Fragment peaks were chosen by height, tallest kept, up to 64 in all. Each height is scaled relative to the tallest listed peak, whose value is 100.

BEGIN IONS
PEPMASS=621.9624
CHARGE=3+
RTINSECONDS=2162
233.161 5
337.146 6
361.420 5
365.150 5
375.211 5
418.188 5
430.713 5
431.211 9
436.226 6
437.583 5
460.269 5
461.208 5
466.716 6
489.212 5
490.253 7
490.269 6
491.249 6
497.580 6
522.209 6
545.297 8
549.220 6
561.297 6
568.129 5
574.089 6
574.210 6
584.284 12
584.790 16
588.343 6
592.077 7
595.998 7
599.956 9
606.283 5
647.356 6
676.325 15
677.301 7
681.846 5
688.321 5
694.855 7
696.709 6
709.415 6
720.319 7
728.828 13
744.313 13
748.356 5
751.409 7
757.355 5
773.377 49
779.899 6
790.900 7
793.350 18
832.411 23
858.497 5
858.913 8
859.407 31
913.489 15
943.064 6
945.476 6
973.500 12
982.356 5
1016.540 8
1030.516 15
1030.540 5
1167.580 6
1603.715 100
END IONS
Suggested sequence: FLFC[+57.0215]EHGLSPDAEVSR (99%)
Precursor error: +1.7 ppm
Share of listed intensity explained: 47%
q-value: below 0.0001
Source protein: S-adenosylmethionine-dependent methyltransferase (CCNA_03595, A0A0H3CFD5)
Position in protein: 140-155
Protein's organism: Caulobacter vibrioides
Precursor neutral mass: 1862.865 Da
Order taken from the database: C4-E5, E13-R16
Ions assigned: a2 at 233.161 | y8(2+) at 430.713 | y4 at 490.269 | y5 at 561.297 | internal FC[+57.0215]EH at 574.210 | y11(2+) at 584.284 | y11(2+) isotope at 584.790 | y6 at 676.325 | y13-NH3(2+) at 720.319 | y13(2+) at 728.828 | y7 at 773.377 | y14-H2O(2+) at 793.350 | y15(2+) at 858.913 | y9 at 973.500 | y10 at 1030.516 | y11 at 1167.580 | y14 at 1603.715

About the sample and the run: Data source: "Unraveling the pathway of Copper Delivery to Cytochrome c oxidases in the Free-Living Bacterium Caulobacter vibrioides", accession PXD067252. Species sampled: Caulobacter vibrioides NA1000. Proteolysis was carried out with trypsin. Acquisition was done on timsTOF Pro.